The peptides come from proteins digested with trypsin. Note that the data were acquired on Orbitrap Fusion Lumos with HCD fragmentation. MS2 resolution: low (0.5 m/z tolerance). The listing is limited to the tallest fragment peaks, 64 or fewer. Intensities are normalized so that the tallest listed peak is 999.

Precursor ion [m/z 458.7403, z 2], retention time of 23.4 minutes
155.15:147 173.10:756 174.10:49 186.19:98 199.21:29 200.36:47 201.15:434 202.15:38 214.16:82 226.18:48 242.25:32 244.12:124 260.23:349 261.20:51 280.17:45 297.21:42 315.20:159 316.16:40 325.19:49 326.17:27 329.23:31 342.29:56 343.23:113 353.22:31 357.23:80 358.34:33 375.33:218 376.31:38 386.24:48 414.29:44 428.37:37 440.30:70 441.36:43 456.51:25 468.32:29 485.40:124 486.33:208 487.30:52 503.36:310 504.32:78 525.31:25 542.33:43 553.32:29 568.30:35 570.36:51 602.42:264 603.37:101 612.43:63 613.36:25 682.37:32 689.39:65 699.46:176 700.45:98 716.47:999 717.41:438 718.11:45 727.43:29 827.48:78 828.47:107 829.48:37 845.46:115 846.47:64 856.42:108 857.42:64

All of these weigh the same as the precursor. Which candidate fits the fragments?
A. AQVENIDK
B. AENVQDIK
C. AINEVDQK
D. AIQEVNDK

B; AENVQDIK. Matches among the b and y ions: 6 for A, 11 for B, 2 for C and 2 for D.

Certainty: confident, 99%
Annotated peaks: [(260.23, "y(2)"), (375.33, "y(3)"), (503.36, "y(4)"), (602.42, "y(5)"), (716.47, "y(6)"), (845.46, "y(7)"), (201.15, "b(2)"), (315.20, "b(3)"), (414.29, "b(4)"), (542.33, "b(5)"), (242.25, "y(2)-H2O"), (357.23, "y(3)-H2O"), (485.40, "y(4)-H2O"), (486.33, "y(4)-NH3"), (699.46, "y(6)-NH3"), (827.48, "y(7)-H2O"), (828.47, "y(7)-NH3"), (297.21, "b(3)-H2O"), (525.31, "b(5)-NH3"), (173.10, "a(2)"), (386.24, "a(4)"), (376.31, "y(3) isotope"), (487.30, "y(4)-NH3 isotope"), (504.32, "y(4) isotope"), (603.37, "y(5) isotope"), (700.45, "y(6)-NH3 isotope"), (717.41, "y(6) isotope"), (829.48, "y(7)-NH3 isotope"), (846.47, "y(7) isotope")]